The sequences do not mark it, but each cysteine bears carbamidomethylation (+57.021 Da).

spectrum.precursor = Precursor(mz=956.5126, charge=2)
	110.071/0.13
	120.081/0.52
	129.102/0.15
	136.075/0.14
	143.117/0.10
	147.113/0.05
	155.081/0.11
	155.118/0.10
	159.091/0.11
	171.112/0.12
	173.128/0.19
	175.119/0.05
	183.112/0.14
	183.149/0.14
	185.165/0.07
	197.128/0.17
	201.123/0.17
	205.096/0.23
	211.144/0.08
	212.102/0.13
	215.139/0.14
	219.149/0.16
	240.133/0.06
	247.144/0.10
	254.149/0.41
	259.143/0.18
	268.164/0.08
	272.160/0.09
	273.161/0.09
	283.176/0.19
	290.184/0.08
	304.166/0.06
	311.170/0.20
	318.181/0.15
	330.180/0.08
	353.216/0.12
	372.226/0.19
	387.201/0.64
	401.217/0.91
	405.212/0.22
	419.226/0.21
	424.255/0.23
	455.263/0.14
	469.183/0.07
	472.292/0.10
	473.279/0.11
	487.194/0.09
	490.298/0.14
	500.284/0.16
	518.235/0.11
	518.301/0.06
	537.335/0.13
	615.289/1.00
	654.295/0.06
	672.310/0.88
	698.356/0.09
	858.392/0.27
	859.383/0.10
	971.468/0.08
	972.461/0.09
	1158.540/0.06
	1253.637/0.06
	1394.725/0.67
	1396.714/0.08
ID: FGITVPGGVLLWGPPGCGK
Est. probability: 0.99
Not ruled out: nothing close
Calculated monoisotopic mass: 1911.0077 Da
Intensity explained: 68%
Bonds covered: 10 of 18
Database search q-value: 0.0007
Protein: AAA family ATPase (DASC09_051070, A0AAV5QSC5)
Residues whose order the peaks leave open: F1-G2, P6-L10, P15-G18
Matched peaks:
ion	m/z
y6+	615.289
b4-H2O+	401.217
y7+	672.310
y14+	1394.725
imm. F	120.081
internal-VPG	254.149
y8+	858.392
internal-PGGVL	424.255
b2+	205.096
b4+	419.226
internal-VPGG	311.170
internal-TV-CO	173.128
internal-TV	201.123
internal-VP	197.128
b5-H2O+	500.284
y1-H2O+	129.102
b3+	318.181
a5+	490.298
internal-IT	215.139
internal-TV-H2O	183.112
internal-PGGVLL	537.335
internal-PGG	212.102
internal-GI	171.112
imm. W	159.091
internal-PG	155.081
y5+	518.235
internal-GI-CO	143.117
internal-GIT	272.160
a3+	290.184
y9+	971.468
internal-PPGCG	469.183
b5+	518.301
y1+	147.113

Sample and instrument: Derived from Saccharomycopsis capsularis. The sample: strain: NRRL Y-17639; genotype: tRNA-Leu(CAG) deletion; material: cells; treatment: sporulation condition; medium: YM agar; time: 24 days at 25 °C. Proteolytic enzyme: trypsin. Acquisition instrument: Q Exactive. Multiply charged fragments may be listed at their singly charged m/z, since the data were charge-deconvoluted.